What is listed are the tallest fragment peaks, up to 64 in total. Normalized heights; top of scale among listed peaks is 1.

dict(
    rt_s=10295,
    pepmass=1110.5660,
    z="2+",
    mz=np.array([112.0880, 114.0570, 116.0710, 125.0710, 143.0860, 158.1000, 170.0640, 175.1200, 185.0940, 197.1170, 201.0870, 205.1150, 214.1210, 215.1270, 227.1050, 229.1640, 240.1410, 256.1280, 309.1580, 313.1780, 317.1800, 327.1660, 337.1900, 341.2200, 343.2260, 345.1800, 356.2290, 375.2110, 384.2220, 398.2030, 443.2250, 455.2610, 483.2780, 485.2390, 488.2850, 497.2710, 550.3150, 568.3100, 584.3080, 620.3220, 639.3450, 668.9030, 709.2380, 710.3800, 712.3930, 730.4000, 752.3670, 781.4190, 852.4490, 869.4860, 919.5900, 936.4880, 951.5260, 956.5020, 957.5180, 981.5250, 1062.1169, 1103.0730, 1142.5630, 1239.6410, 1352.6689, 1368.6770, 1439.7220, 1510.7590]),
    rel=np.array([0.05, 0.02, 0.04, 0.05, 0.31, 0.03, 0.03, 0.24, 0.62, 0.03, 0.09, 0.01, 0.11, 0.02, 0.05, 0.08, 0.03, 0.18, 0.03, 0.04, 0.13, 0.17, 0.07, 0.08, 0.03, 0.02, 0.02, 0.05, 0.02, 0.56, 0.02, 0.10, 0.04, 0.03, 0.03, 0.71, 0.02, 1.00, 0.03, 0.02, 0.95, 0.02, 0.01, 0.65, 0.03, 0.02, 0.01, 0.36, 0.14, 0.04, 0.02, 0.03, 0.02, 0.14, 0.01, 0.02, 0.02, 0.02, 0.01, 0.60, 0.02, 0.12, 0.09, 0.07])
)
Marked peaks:
  112.0880 immonium R-NH3
  114.0570 b1
  175.1200 y1
  185.0940 b2
  201.0870 internal AE
  256.1280 b3
  309.1580 b4-H2O
  327.1660 b4
  398.2030 b5
  488.2850 y4
  497.2710 b6
  568.3100 b7
  639.3450 b8
  710.3800 b9
  712.3930 y6-H2O
  730.4000 y6
  781.4190 b10
  852.4490 b11
  956.5020 y8
  1142.5630 y9
  1239.6410 y10
  1368.6770 y11
  1439.7220 y12
  1510.7590 y13
Putative peptide: (+42.01)-AAAAAVAAAAAEPWPELELAER [99%]
Modifications: acetylation on the N-terminus
Calculated monoisotopic mass: 2219.1222 Da
Precursor mass error: -2.2 ppm
Matched intensity: 80%
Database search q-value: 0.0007
Stretches of unproven order: P15-E16, L17-E18, L19-E21

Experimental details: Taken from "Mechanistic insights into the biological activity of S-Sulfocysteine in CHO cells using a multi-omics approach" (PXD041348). The sample comes from Cricetulus griseus. The sample: run type: fraction series; strain: CHO-K1 GS; material: cells; extract: tryptic peptides, high pH reversed-phase fraction; fraction: fraction 2. The digestion used trypsin. The measurements were made on timsTOF Pro.